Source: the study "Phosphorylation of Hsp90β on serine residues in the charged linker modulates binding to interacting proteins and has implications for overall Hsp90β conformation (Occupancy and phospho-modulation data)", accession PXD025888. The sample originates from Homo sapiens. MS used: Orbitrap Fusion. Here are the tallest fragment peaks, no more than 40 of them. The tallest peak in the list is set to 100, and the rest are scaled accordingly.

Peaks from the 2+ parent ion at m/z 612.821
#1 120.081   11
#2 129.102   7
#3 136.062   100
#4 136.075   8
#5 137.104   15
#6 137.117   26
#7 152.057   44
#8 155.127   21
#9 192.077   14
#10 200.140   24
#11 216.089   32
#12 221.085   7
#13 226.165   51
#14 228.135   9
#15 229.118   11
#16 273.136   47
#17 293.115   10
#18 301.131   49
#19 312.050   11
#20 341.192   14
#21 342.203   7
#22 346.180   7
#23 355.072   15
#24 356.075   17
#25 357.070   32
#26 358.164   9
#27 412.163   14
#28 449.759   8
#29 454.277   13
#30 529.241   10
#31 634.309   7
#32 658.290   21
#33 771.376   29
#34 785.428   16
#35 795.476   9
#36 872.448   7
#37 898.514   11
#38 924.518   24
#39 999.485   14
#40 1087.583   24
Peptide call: HYEVEILDAK(+8) 0.99
Elemental formula: C49[13C]6H85N11[15N]2O18
Protein: Very-long-chain enoyl-CoA reductase (TECR, Q9NZ01)
Protein positions: 3-12
Protein's organism: Homo sapiens
Observed mass: 1223.627 Da
Order not fixed by the main ion series: none
Peak annotations:
#1 120.081   11 [?]
#2 129.102   7 [?]
#3 136.062   100 [?]
#4 136.075   8 [imm Y]
#5 137.104   15 [?]
#6 137.117   26 [y1-H2O]
#7 152.057   44 [?]
#8 155.127   21 [y1]
#9 192.077   14 [?]
#10 200.140   24 [?]
#11 216.089   32 [?]
#12 221.085   7 [?]
#13 226.165   51 [y2]
#14 228.135   9 [?]
#15 229.118   11 [EV internal]
#16 273.136   47 [a2]
#17 293.115   10 [YE internal]
#18 301.131   49 [b2]
#19 312.050   11 [?]
#20 341.192   14 [y3]
#21 342.203   7 [VEI internal]
#22 346.180   7 [?]
#23 355.072   15 [?]
#24 356.075   17 [?]
#25 357.070   32 [?]
#26 358.164   9 [EVE internal]
#27 412.163   14 [b3-H2O]
#28 449.759   8 [?]
#29 454.277   13 [y4]
#30 529.241   10 [b4]
#31 634.309   7 [?]
#32 658.290   21 [b5]
#33 771.376   29 [b6]
#34 785.428   16 [?]
#35 795.476   9 [y7]
#36 872.448   7 [?]
#37 898.514   11 [?]
#38 924.518   24 [y8]
#39 999.485   14 [b8]
#40 1087.583   24 [y9]